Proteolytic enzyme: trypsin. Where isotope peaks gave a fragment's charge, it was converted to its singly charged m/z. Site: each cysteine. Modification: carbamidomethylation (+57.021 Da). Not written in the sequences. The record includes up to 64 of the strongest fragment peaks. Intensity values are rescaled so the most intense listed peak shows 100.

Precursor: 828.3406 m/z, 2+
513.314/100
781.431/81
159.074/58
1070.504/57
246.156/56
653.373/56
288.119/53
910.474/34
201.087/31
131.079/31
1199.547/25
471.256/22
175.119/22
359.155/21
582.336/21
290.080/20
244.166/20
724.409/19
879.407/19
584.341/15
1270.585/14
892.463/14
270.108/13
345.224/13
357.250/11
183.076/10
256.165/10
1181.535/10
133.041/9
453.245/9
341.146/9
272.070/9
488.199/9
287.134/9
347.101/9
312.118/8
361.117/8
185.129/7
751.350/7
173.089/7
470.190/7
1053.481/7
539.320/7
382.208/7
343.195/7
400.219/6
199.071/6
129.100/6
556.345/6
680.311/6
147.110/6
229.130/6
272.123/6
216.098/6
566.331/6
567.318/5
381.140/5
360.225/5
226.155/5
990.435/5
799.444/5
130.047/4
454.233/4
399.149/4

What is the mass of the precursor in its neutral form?
Using (m/z − 1.00728) × 2, the mass is 1654.667 Da.

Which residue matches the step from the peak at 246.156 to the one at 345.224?
The interval measures 99.068 and matches valine (V), residue mass 99.068.

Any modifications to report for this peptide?
Reportable modification: yes; phosphorylation on S11.

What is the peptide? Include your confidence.
SAEAECEGAAS[Phospho]PAVAR (99%)

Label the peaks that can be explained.
131.079 → a2
159.074 → b2
175.119 → y1
183.076 → int. AE-18
201.087 → int. AE
229.130 → y2-17
246.156 → y2
270.108 → b3-18
272.070 → int. EC-18
272.123 → int. AEA
288.119 → b3
290.080 → int. EC
341.146 → b4-18
345.224 → y3
347.101 → int. CEG
359.155 → b4
361.117 → int. AEC
470.190 → b5-18
488.199 → b5
513.314 → y5
582.336 → y6-98
653.373 → y7-98
680.311 → y6
724.409 → y8-98
751.350 → y7
781.431 → y9-98
879.407 → y9
910.474 → y10-98
990.435 → y10-18
1070.504 → y11-98
1199.547 → y12-98
1270.585 → y13-98

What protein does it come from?
Formin-like protein isoform X1 (LOC118268827, A0A9R0EJM8, Spodoptera frugiperda), residues 209 to 224 (shared; other genes: 2).

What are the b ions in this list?
b2, b3, b4 and b5.